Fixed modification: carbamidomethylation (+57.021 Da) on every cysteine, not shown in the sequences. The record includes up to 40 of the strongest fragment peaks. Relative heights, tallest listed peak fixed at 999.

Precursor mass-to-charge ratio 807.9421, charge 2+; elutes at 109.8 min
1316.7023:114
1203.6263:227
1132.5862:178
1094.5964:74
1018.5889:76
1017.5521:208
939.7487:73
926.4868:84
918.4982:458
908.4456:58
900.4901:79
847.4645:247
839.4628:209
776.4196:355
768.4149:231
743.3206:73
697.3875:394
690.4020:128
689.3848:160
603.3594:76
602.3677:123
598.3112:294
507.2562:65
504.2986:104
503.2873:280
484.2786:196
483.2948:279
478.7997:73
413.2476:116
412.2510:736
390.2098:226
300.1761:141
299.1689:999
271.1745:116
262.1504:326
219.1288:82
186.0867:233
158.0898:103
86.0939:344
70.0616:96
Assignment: (+43.01)-AALIADVAASSVLQSR (confidence 90%)
Modified residues: carbamylation on the N-terminus
Calculated monoisotopic mass: 1613.8737 Da
Explained intensity: 84%
Cleavages seen: 13 of 15
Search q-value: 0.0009
Assigned peaks: 86.0939 imm. L/I, 158.0898 a2, 186.0867 b2, 262.1504 y2, 271.1745 a3, 299.1689 b3, 390.2098 y3, 412.2510 b4, 483.2948 b5, 503.2873 y4, 598.3112 b6, 602.3677 y5, 689.3848 y6, 697.3875 b7, 768.4149 b8, 776.4196 y7, 839.4628 b9, 847.4645 y8, 900.4901 y9-H2O, 918.4982 y9, 926.4868 b10, 1017.5521 y10, 1094.5964 b12-H2O, 1132.5862 y11, 1203.6263 y12, 1316.7023 y13

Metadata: The origin of the sample is Haloferax mediterranei ATCC 33500. Conditions of this sample: strain: R-4 (ATCC 33500); material: membrane fraction (detergent micelles); genotype: wild type; treatment: anaerobic with 50 mM nitrate (denitrifying); time: 6 days anaerobic incubation; medium: 20% salt water with 0.5% yeast extract; extract: Triton X-100 solubilised membrane proteins; method: reversed-phase peptide LC, positive ESI QTOF, Auto MS/MS. The enzyme used for digestion was trypsin. The data were collected using CID fragmentation.